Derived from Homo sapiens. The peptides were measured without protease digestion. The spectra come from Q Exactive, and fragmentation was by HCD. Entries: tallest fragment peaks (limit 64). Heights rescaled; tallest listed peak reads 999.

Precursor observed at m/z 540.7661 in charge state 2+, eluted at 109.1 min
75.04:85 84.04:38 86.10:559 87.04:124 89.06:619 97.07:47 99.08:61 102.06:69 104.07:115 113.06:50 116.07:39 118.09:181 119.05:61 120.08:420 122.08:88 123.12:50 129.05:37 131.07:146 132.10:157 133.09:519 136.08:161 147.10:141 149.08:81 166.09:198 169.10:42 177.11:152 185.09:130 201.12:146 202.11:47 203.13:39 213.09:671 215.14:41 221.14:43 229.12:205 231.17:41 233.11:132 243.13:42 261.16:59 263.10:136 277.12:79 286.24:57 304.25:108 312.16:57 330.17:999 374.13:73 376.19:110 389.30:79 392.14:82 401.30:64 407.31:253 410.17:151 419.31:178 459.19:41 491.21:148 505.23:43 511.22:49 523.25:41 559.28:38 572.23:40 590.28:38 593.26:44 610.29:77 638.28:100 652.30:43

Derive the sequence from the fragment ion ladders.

In neutral form, the 2+ precursor at m/z 540.7661 has a mass of 1079.518 Da.

y series | from C-terminus | start H2O + H+ (19.018):
y1 118.09: +99.07 = V
y2 233.11: +115.02 = D
y3 330.17: +97.06 = P
Spacing between the final y ion and MH+: 750.35 = an unassigned stretch

For the b series, read from the N-terminus and start from a proton (1.007):
b2 229.12: +228.11 = a gap that could be D + L/I, or E + V, or M + P
b3 376.19: +147.07 = F
b4 491.21: +115.02 = D
b5 638.28: +147.07 = F

From b 638.28, y 330.17 and the neutral mass: 113.08 = L/I

Together the steps give [gap 228.11]FDFLPDV, with each open stretch written as its mass. Each L may be isoleucine.

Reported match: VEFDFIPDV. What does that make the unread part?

228.11: VE, 228.111 by calculation
Calculated mass 1079.518 Da; observed 1079.518 Da.

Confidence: confident, 99%
Peak assignments: 84.04 [Imm-E-H2O] | 86.10 [Imm-L/I] | 102.06 [Imm-E] | 118.09 [y1] | 120.08 [Imm-F] | 201.12 [a2] | 229.12 [b2] | 233.11 [y2] | 312.16 [y3-H2O] | 330.17 [y3] | 374.13 [internal EFD-H2O] | 376.19 [b3] | 392.14 [internal EFD] | 410.17 [internal FDF] | 491.21 [b4] | 610.29 [a5] | 638.28 [b5]